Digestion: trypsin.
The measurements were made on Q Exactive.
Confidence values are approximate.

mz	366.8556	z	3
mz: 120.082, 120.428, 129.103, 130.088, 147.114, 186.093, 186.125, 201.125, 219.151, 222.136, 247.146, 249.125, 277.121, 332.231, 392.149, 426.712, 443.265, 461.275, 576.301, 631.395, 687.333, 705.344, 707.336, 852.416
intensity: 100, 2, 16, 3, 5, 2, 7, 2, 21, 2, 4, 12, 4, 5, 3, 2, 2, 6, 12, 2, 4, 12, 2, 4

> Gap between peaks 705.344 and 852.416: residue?
The spacing comes out at 147.072. That corresponds to phenylalanine (F), residue mass 147.068.

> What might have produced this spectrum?
FVFEDEGKK (confidence 0.99)

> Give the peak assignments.
immonium F (120.082); y1-H2O (129.103); y1-NH3 (130.088); y1 (147.114); int GK (186.125); a2 (219.151); y4-H2O^2 (222.136); b2 (247.146); int FE-CO (249.125); int FE (277.121); y3 (332.231); int FED (392.149); y7^2 (426.712); y4-H2O (443.265); y4 (461.275); y5 (576.301); y6-H2O (687.333); y6 (705.344); y7 (852.416)

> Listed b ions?
b2.